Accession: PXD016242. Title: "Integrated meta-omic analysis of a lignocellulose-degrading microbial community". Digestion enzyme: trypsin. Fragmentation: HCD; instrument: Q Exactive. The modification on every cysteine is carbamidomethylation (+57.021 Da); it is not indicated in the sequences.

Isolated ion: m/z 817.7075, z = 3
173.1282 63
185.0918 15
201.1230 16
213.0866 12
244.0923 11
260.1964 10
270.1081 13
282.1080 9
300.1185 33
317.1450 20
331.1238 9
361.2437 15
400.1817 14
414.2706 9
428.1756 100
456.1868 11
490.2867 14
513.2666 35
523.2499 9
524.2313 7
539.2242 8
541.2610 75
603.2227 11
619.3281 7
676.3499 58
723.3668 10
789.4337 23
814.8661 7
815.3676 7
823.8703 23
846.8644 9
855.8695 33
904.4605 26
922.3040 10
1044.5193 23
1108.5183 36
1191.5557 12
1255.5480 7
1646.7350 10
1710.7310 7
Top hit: TVPSDQIPDGWM[Oxidation]GM[Oxidation]DIGEETIK [high]
Theoretical neutral mass: 2450.0981 Da | Precursor error: +1.0 ppm | Intensity explained: 85% | Backbone bonds with an ion: 11 of 21 | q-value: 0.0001 | From protein: Phosphoglycerate kinase (pgk, A3DBQ0) | Precursor neutral mass: 2450.101 Da | Residues whose order the peaks leave open: T1-V2, P3-I7, P8-W11, G13-M14, I21-K22
Identified fragments:
a(2): 173.1282
int PS: 185.0918
b(2): 201.1230
int PD: 213.0866
int DQ: 244.0923
y(2): 260.1964
int PDG: 270.1081
int PSD-18: 282.1080
int PSD: 300.1185
int SDQ: 331.1238
y(3): 361.2437
int PSDQ: 428.1756
int PDGW: 456.1868
y(4): 490.2867
int PSDQI: 541.2610
int PDGWM[Oxidation]: 603.2227
y(5): 619.3281
y(6): 676.3499
b(7)-18: 723.3668
y(7): 789.4337
y(15)-64^2: 823.8703
y(15)-18^2: 846.8644
y(15)^2: 855.8695
y(8): 904.4605
y(10)-64: 1044.5193
y(10): 1108.5183
y(11)-64: 1191.5557
y(11): 1255.5480
y(15)-64: 1646.7350
y(15): 1710.7310